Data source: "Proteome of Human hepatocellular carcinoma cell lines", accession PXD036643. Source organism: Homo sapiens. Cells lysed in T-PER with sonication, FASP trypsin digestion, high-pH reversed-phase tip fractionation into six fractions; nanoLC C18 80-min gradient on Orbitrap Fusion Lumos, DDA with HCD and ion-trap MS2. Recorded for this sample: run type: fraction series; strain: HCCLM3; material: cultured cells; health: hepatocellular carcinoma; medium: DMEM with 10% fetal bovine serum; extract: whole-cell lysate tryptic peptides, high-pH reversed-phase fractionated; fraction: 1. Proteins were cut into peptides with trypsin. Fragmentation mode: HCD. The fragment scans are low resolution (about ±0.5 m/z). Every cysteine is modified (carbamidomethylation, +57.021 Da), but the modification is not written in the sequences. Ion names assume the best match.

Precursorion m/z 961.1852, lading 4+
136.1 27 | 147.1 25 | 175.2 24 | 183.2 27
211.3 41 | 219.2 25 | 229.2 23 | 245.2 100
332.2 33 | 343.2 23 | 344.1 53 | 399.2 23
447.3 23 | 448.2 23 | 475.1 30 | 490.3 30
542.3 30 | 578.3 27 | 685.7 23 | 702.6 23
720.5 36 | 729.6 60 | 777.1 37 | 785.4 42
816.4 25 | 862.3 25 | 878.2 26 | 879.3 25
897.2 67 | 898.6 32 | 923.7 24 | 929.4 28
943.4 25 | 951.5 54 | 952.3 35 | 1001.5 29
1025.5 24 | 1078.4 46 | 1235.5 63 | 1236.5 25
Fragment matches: 147.1 = y1; 447.3 = y4; 578.3 = y5; 878.2 = y8; 1025.5 = y9; 1235.5 = y11; 219.2 = b2; 785.4 = b8; 490.3 = b10++; 1078.4 = b11; 685.7 = b13++; 729.6 = b14++; 951.5 = b18++; 542.3 = a5; 332.2 = y3 or b3; 136.1 = imm. Y; 1236.5 = y11 13C
Candidate peptides: {"AFITHAGSHGVYESICNGVPMVM(+15.99)MPLFGDQMDNAK selected as M+1": "very weak", "AFITHAGSHGVYESICN(+0.98)GVPMVM(+15.99)MPLFGDQMDNAK": "very weak", "AFITHAGSHGVYESICN(+0.98)GVPMVMM(+15.99)PLFGDQMDNAK": "very weak", "AFITHAGSHGVYESICN(+0.98)GVPM(+15.99)VMMPLFGDQMDNAK": "very weak"}